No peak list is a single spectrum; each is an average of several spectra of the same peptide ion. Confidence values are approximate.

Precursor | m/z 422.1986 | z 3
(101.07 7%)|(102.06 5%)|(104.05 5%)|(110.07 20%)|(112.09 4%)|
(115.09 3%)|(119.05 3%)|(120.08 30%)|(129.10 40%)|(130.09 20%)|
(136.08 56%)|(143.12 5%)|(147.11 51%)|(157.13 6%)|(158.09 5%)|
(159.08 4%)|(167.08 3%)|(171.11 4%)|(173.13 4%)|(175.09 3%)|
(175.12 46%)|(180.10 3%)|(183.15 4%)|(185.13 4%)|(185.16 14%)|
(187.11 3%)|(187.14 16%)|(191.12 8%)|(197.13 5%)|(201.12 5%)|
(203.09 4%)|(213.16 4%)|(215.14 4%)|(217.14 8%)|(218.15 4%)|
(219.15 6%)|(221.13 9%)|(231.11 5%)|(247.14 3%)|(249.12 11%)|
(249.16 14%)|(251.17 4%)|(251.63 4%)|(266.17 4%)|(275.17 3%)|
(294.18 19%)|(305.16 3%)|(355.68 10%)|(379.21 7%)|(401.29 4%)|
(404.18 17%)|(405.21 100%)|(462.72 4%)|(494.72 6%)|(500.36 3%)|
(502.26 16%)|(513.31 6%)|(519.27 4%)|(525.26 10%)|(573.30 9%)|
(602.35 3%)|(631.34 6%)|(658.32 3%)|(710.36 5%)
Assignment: YIMM(ox)HAPTER [0.55] / YIM(ox)MHAPTER [0.45]
Source protein: ATP phosphoribosyltransferase (hisG, P60757)
Protein positions: 228-237
What each peak is (first sequence): 102.06 immonium E, 104.05 immonium M, 110.07 immonium H, 112.09 immonium R-NH3, 136.08 immonium Y, 158.09 y1-NH3, 175.12 y1, 249.16 a2, 251.63 y4++, 355.68 y6++, 405.21 y3, 462.72 y8-CH4SO++, 494.72 y8++, 502.26 y4, 573.30 y5, 710.36 y6

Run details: Material from Escherichia coli was analysed. Fragmented using HCD.